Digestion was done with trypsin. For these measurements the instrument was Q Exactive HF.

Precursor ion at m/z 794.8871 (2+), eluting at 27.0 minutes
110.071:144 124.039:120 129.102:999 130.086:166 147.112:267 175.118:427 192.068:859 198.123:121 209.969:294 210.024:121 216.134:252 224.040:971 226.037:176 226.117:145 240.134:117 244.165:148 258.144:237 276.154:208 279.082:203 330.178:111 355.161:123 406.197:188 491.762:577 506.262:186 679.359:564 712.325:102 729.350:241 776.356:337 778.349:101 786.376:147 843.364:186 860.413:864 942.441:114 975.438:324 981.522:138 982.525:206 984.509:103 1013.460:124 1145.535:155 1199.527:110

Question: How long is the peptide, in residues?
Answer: 14 residues long.

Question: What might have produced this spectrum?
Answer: SKNNGIDPQEMVEK
Probability correct: 0.99
Alternatives: nothing close

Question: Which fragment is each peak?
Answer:
ion	m/z
y(1)-H2O	129.102
y(1)-NH3	130.086
y(1)	147.112
b(2)-H2O	198.123
b(2)	216.134
y(2)-H2O	258.144
y(2)	276.154
b(3)	330.178
internal PQE	355.161
y(4)	506.262
b(7)-NH3	712.325
b(7)	729.350
parent-NH3++	786.376
y(7)	860.413
y(8)	975.438
y(10)	1145.535

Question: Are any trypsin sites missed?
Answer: Cleavage was missed after K2, for a total of 1.